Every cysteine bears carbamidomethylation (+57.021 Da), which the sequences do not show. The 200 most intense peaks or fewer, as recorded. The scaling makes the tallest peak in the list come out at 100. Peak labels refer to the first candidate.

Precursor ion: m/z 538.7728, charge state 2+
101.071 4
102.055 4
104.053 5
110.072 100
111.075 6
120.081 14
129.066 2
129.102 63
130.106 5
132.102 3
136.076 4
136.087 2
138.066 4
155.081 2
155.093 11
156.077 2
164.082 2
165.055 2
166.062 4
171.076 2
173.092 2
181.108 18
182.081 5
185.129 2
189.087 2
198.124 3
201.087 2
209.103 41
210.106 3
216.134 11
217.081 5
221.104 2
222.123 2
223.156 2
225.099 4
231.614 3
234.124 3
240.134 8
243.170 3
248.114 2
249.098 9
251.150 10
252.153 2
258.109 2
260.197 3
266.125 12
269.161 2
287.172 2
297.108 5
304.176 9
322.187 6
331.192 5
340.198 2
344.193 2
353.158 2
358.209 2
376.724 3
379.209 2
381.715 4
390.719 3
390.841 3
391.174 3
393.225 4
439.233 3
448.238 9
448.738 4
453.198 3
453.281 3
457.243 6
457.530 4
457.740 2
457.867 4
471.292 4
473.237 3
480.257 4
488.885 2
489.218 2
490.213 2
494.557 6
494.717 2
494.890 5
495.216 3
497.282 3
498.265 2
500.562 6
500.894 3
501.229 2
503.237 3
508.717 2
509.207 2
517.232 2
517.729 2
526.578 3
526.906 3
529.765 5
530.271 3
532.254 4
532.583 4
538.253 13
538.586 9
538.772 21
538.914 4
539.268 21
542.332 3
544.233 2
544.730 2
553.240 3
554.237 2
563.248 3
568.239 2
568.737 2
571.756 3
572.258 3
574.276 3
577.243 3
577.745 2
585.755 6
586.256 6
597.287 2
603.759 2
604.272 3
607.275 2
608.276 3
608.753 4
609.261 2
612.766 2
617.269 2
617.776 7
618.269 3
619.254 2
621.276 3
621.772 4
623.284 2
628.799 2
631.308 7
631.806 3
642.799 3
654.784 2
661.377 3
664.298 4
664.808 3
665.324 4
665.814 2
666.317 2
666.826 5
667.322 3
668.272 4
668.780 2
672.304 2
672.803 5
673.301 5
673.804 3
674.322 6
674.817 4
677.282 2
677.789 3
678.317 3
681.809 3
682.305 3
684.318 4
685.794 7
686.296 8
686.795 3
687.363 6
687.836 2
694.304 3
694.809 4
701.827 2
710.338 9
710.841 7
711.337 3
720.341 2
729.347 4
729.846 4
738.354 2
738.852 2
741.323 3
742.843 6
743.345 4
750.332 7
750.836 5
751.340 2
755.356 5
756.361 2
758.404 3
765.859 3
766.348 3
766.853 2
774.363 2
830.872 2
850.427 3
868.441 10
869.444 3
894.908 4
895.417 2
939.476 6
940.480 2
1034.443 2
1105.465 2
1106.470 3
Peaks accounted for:
imm H 110.072
imm H iso1 111.075
imm Y 136.076
a2 181.108
y1 182.081
b2 209.103
b2 iso1 210.106
internal ASK-H2O 269.161
internal ASK 287.172
y2 297.108
b3-H2O 304.176
b3 322.187
b7-H2O++ 331.192
b7++ 340.198
internal ASKA 358.209
b8-H2O++ 381.715
b8++ 390.719
b4 393.225
b9-H2O++ 439.233
b9++ 448.238
b9++ iso1 448.738
b5 480.257
precursor-H2O++ 529.765
precursor-H2O++ iso1 530.271
precursor++ 538.772
y5 597.287
b7-H2O 661.377
y6 684.318
y7 755.356
y7 iso1 756.361
y8-H2O 850.427
y8 868.441
y8 iso1 869.444
y9 939.476
y9 iso1 940.480
Proposed peptide: HALASKATDY (secure, 99%)
Chemical formula: C47H73N13O16
Calculated monoisotopic mass: 1075.5298 Da
Precursor error: +1.1 ppm
Share of listed intensity explained: 31%
From protein: PH and SEC7 domain-containing protein 3 (PSD3, Q9NYI0)
Measured neutral mass: 1075.531 Da
Termini: one end was not made by the enzyme
Order not fixed by the main ion series: K6-A7

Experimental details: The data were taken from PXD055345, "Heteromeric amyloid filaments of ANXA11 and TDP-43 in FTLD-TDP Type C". The biological material was derived from Homo sapiens. Experimental condition: material: prefrontal cortex, sarkosyl-insoluble filament extract; clinical group: FTLD-TDP type C; extract: sarkosyl-insoluble, chymotrypsin digest; fraction: 2. Proteins were digested with chymotrypsin. The fragmentation method was HCD, and the measurements were made on Q Exactive Plus.